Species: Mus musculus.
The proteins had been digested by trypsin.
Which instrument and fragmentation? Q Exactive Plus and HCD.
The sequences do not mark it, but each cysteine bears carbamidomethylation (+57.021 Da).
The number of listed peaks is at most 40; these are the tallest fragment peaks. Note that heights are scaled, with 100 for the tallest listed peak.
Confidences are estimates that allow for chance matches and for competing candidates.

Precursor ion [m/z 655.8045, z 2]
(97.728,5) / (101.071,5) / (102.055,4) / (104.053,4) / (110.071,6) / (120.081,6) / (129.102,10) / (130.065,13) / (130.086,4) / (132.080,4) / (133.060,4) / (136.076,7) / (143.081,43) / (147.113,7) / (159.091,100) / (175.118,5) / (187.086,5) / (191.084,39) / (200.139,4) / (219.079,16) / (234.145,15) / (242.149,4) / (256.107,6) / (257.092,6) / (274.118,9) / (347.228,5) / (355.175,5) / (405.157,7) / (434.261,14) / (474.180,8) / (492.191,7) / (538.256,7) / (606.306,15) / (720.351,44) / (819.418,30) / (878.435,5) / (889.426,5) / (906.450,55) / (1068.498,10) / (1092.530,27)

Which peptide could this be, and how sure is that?
SMWSVNGDSISK
Confidence: 0.99

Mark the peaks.
104.053  imm M
129.102  y1-H2O
130.086  y1-NH3
147.113  y1
159.091  imm W
191.084  a2
219.079  b2
234.145  y2
256.107  internal WS-H2O
274.118  internal WS
347.228  y3
405.157  b3
434.261  y4
474.180  b4-H2O
492.191  b4
538.256  y10-NH3^2+
606.306  y6
720.351  y7
819.418  y8
889.426  y9-NH3
906.450  y9
1092.530  y10

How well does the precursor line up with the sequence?
m/z (calc) = 655.8059; error = -2.1 ppm.